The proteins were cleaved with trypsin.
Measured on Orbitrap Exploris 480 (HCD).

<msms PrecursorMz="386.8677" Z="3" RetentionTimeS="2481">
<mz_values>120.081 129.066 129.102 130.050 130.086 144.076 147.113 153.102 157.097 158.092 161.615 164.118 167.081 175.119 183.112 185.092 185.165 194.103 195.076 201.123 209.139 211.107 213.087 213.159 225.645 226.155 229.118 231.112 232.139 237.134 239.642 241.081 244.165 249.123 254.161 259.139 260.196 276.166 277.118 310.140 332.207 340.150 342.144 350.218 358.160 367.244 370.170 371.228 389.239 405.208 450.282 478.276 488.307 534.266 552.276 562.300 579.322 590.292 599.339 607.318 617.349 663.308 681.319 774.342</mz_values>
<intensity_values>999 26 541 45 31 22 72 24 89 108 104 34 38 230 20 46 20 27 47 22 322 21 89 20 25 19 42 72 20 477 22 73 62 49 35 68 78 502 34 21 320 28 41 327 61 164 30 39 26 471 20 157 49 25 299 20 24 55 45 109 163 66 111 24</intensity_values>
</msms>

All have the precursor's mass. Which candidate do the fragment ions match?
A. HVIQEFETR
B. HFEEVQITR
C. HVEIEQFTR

A (HVIQEFETR).

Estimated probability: 99%
Matched peaks:
- 120.08: immonium F
- 276.17: y2
- 237.13: b2
- 405.21: y3
- 350.22: b3
- 209.14: a2
- 332.21: b3-H2O
- 552.28: y4
- 175.12: y1
- 478.28: b4
- 681.32: y5
- 607.32: b5
- 158.09: y1-NH3
- 259.14: y2-NH3
- 663.31: y5-H2O
- 590.29: b5-NH3
- 249.12: int. EF-CO
- 277.12: int. EF
- 194.10: y3-H2O++
- 534.27: y4-H2O
- 579.32: a5
- 239.64: b4++
- 185.17: int. VI-CO
- 213.16: int. VI
- 450.28: a4